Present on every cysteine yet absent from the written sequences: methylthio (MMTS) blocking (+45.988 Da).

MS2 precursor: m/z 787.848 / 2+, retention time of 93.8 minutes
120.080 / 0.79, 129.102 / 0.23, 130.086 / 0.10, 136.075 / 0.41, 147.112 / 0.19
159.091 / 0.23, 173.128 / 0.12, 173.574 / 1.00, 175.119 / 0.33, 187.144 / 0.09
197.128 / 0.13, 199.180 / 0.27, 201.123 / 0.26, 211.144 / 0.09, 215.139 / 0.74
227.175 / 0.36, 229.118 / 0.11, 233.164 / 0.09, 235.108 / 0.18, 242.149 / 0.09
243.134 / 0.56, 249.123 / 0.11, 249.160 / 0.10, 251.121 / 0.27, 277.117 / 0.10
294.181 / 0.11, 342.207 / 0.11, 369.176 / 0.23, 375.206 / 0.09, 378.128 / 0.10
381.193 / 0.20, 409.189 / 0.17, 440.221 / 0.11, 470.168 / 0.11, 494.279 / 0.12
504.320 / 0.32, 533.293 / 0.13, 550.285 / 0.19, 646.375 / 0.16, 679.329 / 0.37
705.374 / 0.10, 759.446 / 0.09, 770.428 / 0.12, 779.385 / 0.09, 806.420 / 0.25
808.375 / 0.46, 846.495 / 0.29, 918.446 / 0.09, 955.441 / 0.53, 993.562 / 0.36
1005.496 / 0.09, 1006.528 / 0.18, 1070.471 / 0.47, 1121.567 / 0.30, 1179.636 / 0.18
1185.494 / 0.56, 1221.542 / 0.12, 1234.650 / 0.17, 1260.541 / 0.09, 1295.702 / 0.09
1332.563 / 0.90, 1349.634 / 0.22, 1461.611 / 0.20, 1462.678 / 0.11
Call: IEFDDFEECLLR (0.99)
Elemental formula: C69H103N15O23S2 | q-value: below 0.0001 | Source protein: NADH dehydrogenase [ubiquinone] iron-sulfur protein 5 (Ndufs5, Q99LY9) | Taxon: Mus musculus | Precursor neutral mass: 1573.681 Da
Annotation: y10+ 1332.563, Imm-F 120.080, a2+ 215.139, y9+ 1185.494, b2+ 243.134, y7+ 955.441, y8+ 1070.471, y6+ 808.375, y5+ 679.329, y1+ 175.119, y11+ 1461.611, y4+ 550.285, internal FDD 378.128

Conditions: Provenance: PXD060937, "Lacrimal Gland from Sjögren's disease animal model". Material from Mus musculus was analysed. Lacrimal glands lysed in 8 M urea buffer, sonicated; 200 µg protein digested with trypsin/Lys-C on S-Trap; nanoLC (C18, 120 min gradient) on Orbitrap Fusion, DDA top-20 HCD, label-free quantitation. The sample: material: lacrimal gland; strain: NOR/LtJ (NOD-derived); health: Sjögren's disease model (dry eye); time: 38 weeks of age; extract: urea lysate, S-Trap tryptic digest. The proteins underwent trypsin digestion. Instrument and fragmentation method: Orbitrap Fusion ETD, HCD.